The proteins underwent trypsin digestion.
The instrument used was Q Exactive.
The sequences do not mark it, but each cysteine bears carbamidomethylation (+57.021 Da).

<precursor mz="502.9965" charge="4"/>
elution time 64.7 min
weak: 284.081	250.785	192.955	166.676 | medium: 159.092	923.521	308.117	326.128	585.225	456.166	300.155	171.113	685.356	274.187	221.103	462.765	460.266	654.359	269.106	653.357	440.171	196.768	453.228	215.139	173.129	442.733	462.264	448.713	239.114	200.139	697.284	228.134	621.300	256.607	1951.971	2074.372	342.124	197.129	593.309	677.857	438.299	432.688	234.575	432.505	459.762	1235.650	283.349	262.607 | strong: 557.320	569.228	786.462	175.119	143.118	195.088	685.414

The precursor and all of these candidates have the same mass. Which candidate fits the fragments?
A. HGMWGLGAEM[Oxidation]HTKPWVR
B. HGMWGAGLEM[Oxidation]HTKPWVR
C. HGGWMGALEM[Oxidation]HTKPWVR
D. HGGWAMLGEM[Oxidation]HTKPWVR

Answer: B, HGMWGAGLEM[Oxidation]HTKPWVR. Per candidate, the matched b and y ions number 12 for A, 14 for B, 11 for C and 10 for D.

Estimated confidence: 0.99
Annotated peaks: internal GL-CO (143.12) | W immonium (159.09) | internal GL (171.11) | y1 (175.12) | b2 (195.09) | internal HT-H2O (221.10) | internal HT (239.11) | b4++ (256.61) | y2 (274.19) | internal GLE (300.16) | b3-H2O (308.12) | b3 (326.13) | y3 (460.27) | y7++ (462.26) | y4 (557.32) | b5 (569.23) | y11-CH4SO++ (653.36) | y11++ (685.36) | y5 (685.41) | b7 (697.28) | y6 (786.46) | y7 (923.52)